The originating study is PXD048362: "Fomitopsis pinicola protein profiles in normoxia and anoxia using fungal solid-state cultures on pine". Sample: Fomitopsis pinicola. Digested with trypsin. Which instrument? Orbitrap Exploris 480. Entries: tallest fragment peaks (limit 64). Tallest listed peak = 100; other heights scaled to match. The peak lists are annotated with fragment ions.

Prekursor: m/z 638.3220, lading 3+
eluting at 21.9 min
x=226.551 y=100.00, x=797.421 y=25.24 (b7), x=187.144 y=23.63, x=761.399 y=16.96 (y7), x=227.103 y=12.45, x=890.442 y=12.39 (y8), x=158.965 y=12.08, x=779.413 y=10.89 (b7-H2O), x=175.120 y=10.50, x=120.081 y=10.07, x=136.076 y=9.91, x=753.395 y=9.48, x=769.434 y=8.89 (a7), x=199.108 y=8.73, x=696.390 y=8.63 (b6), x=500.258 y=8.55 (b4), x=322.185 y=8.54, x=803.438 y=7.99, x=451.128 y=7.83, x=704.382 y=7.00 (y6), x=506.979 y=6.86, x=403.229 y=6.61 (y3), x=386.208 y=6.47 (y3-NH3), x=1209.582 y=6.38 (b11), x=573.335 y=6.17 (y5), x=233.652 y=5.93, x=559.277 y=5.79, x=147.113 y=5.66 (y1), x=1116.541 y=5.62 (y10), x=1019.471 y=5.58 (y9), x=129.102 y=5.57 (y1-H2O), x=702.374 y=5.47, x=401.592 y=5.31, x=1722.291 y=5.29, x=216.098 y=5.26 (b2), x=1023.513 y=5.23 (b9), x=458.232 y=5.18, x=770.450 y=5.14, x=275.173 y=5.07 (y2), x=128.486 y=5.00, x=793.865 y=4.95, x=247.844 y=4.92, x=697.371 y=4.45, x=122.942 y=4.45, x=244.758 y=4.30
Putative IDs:
1. TNQRPVTPEEGMAVQQK	99%
Chemical formula: C79H133N25O28S
Monoisotopic mass: 1911.9473 Da
Share of listed intensity explained: 36%
Backbone bonds with an ion: 12 of 16
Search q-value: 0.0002
Stretches of unproven order: T1-N2, Q3-R4, P5-V6, A13-V14